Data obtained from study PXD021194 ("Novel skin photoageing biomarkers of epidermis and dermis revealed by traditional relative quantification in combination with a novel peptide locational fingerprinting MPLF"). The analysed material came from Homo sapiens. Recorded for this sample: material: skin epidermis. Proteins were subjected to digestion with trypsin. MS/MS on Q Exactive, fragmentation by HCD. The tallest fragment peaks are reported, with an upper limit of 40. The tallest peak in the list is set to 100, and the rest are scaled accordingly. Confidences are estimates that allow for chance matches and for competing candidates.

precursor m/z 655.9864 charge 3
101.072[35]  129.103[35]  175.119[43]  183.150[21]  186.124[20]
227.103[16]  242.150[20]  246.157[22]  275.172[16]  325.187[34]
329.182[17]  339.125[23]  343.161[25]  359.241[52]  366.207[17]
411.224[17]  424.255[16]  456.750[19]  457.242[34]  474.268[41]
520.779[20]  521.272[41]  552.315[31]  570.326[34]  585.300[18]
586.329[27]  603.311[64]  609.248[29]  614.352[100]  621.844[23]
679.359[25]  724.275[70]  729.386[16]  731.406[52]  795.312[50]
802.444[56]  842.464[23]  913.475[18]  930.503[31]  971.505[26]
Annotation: 175.119 is y1, 246.157 is y2, 359.241 is y3, 474.268 is y4, 603.311 is y5, 731.406 is y6, 366.207 is y6++, 802.444 is y7, 930.503 is y8, 586.329 is y10++, 621.844 is y11++, 679.359 is y12++, 343.161 is b3, 609.248 is b5, 724.275 is b6, 795.312 is b7, 457.242 is y4-NH3, 585.300 is y5-H2O, 913.475 is y8-NH3, 456.750 is y8-H2O++, 520.779 is y9-H2O++, 521.272 is y9-NH3++, 242.150 is int(LQ), 329.182 is int(AKE), 101.072 is immonium Q
Candidates, best first:
1) LNDLEDALQQAKEDLAR, carrying an aluminium ion in place of three protons (+23.958 Da) at an undetermined site (good, 90%)
Measured neutral mass: 1964.937 Da